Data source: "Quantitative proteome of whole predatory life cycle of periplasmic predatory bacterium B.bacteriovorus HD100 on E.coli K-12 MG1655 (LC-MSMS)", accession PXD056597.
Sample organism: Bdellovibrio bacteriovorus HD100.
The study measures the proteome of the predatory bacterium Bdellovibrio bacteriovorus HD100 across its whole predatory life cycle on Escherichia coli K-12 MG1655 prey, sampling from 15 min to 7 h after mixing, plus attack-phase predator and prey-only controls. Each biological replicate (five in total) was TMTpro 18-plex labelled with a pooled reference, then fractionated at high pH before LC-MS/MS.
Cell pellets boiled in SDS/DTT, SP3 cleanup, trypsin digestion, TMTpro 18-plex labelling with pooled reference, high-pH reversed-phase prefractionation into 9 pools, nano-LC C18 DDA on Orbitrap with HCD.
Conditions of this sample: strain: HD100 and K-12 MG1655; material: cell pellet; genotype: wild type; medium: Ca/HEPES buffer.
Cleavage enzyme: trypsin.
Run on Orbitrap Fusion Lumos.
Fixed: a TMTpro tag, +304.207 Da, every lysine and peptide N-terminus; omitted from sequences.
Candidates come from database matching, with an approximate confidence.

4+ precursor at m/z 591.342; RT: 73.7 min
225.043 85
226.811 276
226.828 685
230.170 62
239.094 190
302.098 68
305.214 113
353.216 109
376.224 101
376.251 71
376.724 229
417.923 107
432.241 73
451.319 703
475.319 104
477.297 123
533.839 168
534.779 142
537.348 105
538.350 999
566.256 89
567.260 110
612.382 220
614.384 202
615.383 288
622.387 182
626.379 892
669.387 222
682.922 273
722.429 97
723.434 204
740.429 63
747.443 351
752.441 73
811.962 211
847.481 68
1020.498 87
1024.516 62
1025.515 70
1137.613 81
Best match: EKSINALEEAMSK [secure]
Mods: only the fixed ones
Elemental formula: C84[13C]21H179N19[15N]6O32S
Matched intensity: 50%
Bonds covered: 9 of 12
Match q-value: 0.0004
Source protein: Lon protease (lon, Q6MH16)
Residues: 32-44
Species: Bdellovibrio bacteriovorus
Measured neutral mass: 2361.339 Da
Order not fixed by the main ion series: E1-S3, N5-A6
Ion assignments: tag ion = 305.214, y_1 = 451.319, b_3++ = 477.297, b_4++ = 533.839, y_2 = 538.350, b_6++ = 626.379, y_3 = 669.387, b_7++ = 682.922, y_4 = 740.429, b_8++ = 747.443, b_9++ = 811.962, b_10++ = 847.481